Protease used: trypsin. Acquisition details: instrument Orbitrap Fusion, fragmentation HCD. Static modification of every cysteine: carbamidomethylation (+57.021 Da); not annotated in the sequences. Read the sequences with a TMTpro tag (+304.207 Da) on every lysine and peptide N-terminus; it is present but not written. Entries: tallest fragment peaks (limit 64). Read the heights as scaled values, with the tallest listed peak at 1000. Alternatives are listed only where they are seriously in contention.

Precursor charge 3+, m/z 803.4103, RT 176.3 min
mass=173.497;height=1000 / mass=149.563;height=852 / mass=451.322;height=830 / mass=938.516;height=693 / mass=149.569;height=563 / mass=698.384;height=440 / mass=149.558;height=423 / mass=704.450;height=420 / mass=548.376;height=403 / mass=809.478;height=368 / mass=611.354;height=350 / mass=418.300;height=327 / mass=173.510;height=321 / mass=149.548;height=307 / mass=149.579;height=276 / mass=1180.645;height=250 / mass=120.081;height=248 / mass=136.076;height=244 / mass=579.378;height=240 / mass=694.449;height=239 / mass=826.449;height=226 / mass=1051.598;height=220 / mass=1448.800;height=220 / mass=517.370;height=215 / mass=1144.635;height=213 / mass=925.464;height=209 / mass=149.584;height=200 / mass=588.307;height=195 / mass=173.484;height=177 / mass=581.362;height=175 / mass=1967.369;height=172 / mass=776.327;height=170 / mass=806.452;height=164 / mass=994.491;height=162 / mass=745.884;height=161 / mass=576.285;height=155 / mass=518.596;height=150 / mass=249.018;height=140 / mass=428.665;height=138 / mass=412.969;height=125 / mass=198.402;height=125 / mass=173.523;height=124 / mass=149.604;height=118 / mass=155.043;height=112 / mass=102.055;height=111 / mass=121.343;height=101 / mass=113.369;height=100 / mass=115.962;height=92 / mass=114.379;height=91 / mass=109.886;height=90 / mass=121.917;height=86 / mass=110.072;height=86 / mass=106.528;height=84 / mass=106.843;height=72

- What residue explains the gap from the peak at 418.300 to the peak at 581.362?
  The residue matching the gap of 163.062 is tyrosine (Y), residue mass 163.063.

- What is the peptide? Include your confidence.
  LYLDELEGSGNSGASCK - 0.99

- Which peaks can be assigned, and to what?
  451.322 = y1, 938.516 = b5, 698.384 = y3, 809.478 = b4, 611.354 = y2, 418.300 = b1, 1180.645 = b7, 136.076 = imm Y, 694.449 = b3, 826.449 = y5, 1051.598 = b6, 581.362 = b2, 102.055 = imm E